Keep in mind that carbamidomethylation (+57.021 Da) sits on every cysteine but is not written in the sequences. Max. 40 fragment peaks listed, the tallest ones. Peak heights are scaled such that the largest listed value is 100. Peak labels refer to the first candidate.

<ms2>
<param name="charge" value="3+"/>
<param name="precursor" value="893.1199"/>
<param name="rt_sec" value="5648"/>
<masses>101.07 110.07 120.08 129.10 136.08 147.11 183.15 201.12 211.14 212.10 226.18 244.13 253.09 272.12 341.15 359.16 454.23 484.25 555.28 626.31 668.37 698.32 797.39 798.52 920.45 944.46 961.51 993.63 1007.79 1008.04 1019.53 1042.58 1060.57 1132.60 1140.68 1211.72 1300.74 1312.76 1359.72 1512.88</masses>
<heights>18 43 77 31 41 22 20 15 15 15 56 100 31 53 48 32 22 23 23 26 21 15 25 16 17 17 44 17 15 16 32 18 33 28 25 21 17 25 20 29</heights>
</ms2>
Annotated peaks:
- 101.07: Q immonium
- 110.07: H immonium
- 120.08: F immonium
- 129.10: y1-H2O
- 147.11: y1
- 244.13: internal-VGS
- 253.09: b2
- 698.32: b6
- 797.39: b7
- 944.46: b8
- 961.51: y9
- 1060.57: y10
- 1359.72: y13
Matches:
1. HDFLGQVFCTLGEIVGSQGSRLEK | 90%
Calculated mass: 2676.3330 Da
Intensity explained: 41%

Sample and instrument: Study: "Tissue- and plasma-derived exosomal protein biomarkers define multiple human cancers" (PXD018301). Species listed for the study: Homo sapiens and Mus musculus. Sample details: strain: 4T1 (breast cancer cell line); material: exosomes from cell culture supernatant; extract: sequential ultracentrifugation, tryptic digest. The protein sample was treated with trypsin for digestion. Which fragmentation method? HCD.